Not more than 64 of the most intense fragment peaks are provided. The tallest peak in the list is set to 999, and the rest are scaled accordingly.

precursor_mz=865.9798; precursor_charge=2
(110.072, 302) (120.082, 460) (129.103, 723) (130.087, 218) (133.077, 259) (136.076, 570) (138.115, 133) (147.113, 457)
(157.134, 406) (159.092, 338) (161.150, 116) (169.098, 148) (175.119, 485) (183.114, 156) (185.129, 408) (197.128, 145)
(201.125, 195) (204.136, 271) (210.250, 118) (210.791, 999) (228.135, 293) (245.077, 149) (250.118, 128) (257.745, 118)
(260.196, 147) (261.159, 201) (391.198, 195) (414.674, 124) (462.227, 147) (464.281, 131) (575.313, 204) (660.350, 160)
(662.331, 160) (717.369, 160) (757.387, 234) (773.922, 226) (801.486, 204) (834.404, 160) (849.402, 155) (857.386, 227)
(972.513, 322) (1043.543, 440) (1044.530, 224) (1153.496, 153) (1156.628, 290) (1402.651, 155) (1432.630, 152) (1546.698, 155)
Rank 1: AILNYIASKYNLYGK
Probability correct: 99%
Modifications: none
Elemental formula: C82H127N19O22
Mass error: +2.7 ppm
Explained intensity: 43%
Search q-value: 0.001
Measured neutral mass: 1729.945 Da
Residues whose order the peaks leave open: A1-I2, S8-K9, Y10-Y13
Assignments: 147.113 is y1 | 204.136 is y2 | 757.387 is y6 | 972.513 is y8 | 1043.543 is y9 | 1156.628 is y10 | 660.350 is y11^2+ | 717.369 is y12^2+ | 773.922 is y13^2+ | 185.129 is b2 | 575.313 is b5 | 129.103 is y1-H2O | 130.087 is y1-NH3 | 157.134 is a2 | 391.198 is int LNY | 136.076 is imm. Y

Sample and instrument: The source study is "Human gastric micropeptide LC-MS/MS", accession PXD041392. Material from Homo sapiens was analysed. The sample was digested using trypsin. The experiment used Orbitrap Fusion Lumos as its mass spectrometer.